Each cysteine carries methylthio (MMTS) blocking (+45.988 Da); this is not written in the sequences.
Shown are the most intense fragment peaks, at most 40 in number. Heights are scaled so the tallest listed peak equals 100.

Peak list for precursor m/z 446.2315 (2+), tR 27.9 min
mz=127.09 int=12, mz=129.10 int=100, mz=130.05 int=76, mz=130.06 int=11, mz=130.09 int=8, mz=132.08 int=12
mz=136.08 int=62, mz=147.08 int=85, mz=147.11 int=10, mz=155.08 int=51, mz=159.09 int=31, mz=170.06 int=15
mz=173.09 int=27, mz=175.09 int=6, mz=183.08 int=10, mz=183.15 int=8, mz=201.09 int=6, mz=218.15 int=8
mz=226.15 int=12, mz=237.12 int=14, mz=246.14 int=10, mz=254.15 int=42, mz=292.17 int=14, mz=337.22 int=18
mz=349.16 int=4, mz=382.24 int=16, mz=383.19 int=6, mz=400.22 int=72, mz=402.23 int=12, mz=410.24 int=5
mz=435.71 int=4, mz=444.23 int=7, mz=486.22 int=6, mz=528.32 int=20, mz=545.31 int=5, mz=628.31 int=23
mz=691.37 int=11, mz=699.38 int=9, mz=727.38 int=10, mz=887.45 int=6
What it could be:
1) EAYKPGVQ (prob. 99%)
Mods: none
Elemental formula: C40H62N10O13
Monoisotopic mass: 890.4498 Da
Backbone bonds with an ion: 5 of 7
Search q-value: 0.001
Source protein: Uncharacterized protein (AXG93_3052s1140, A0A176WJ33)
Protein's organism: Marchantia polymorpha
Observed mass: 890.448 Da
Specificity: one end was not made by the enzyme
Residues the ladder does not order: E1-A2, P5-G6
What each peak is: 127.09 internal-PG-CO; 130.05 y1-NH3+; 136.08 imm Y; 147.08 y1+; 155.08 internal-PG; 173.09 a2+; 183.08 b2-H2O+; 201.09 b2+; 226.15 internal-KP; 246.14 y2+; 254.15 internal-PGV; 292.17 internal-YK; 382.24 internal-KPGV; 383.19 y4-NH3+; 400.22 y4+; 528.32 y5+; 628.31 b6-H2O+; 691.37 y6+; 727.38 b7-H2O+

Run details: The sample was prepared from Marchantia polymorpha. Protease used: trypsin. Data were collected with HCD fragmentation on Orbitrap Exploris 480.